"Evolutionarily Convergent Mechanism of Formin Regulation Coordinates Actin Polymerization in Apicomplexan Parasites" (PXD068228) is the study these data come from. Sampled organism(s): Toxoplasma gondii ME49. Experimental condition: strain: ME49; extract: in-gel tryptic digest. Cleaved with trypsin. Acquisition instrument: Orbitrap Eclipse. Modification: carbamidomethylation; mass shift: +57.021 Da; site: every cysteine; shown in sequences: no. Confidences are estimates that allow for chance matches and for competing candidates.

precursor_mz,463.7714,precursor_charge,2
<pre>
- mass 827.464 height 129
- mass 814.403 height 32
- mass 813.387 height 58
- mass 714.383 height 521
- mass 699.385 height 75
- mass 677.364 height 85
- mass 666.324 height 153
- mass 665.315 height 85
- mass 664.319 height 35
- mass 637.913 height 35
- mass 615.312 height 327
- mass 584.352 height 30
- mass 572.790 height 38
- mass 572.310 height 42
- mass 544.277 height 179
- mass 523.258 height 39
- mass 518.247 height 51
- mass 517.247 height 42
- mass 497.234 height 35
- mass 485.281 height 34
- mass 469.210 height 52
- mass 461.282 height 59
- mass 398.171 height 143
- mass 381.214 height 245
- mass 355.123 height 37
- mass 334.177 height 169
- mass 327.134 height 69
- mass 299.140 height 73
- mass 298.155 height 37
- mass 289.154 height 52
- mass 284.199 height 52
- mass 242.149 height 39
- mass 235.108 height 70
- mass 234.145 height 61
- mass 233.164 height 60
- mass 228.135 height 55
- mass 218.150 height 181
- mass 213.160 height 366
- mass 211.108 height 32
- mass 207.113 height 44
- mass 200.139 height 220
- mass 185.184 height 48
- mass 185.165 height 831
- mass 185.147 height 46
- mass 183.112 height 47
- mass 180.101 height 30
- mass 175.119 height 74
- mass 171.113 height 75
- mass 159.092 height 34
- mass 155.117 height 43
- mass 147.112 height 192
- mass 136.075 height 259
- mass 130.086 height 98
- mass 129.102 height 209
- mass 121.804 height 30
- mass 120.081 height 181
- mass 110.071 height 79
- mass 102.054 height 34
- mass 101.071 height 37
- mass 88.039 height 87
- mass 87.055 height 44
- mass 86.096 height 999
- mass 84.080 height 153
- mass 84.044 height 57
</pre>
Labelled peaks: 84.080: imm. K-NH3 | 86.096: imm. L/I | 129.102: y_1-H2O | 130.086: y_1-NH3 | 136.075: imm. Y | 147.112: y_1 | 171.113: internal VA | 185.165: a_2 | 200.139: y_2-H2O | 207.113: internal AY-CO | 213.160: b_2 | 218.150: y_2 | 235.108: internal AY | 284.199: internal LVA | 299.140: internal YY-CO | 327.134: internal YY | 334.177: internal VAY | 381.214: y_3 | 398.171: internal AYY | 469.210: internal AYYA | 544.277: y_4 | 615.312: y_5 | 714.383: y_6 | 827.464: y_7
Leading candidate: VLVAYYAK [near certain, 99%]
Mods: none | Chemical formula: C46H71N9O11 | Monoisotopic mass: 925.5273 Da | Intensity explained: 72% | Backbone bonds with an ion: 7 of 7 | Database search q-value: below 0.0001 | Neutral mass: 925.528 Da